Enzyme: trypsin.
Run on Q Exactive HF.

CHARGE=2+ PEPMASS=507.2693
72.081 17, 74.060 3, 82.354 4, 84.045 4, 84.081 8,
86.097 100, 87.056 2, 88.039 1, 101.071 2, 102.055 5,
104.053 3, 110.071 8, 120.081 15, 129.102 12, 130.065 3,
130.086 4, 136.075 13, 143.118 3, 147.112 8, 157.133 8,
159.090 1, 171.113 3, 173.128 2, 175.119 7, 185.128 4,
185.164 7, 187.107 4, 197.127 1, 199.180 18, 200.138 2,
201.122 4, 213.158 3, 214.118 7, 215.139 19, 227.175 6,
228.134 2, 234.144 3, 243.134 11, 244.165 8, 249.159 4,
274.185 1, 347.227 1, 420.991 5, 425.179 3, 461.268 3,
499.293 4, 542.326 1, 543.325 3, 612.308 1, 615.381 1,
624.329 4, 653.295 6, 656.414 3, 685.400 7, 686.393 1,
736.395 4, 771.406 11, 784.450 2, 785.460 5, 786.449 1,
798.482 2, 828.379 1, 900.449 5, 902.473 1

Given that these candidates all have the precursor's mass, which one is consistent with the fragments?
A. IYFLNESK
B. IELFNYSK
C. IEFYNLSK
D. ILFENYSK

C (IEFYNLSK).

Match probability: 99%
Fragment matches:
immonium E-H2O: 84.05
immonium K-NH3: 84.08
immonium L/I: 86.10
immonium N: 87.06
immonium E: 102.06
immonium F: 120.08
y1-H2O: 129.10
y1-NH3: 130.09
immonium Y: 136.08
y1: 147.11
internal LS-CO: 173.13
internal NL-CO: 200.14
internal LS: 201.12
a2: 215.14
internal NL: 228.13
y2: 234.14
b2: 243.13
y3: 347.23
internal FYN: 425.18
y4: 461.27
y5: 624.33
y6: 771.41
y7: 900.45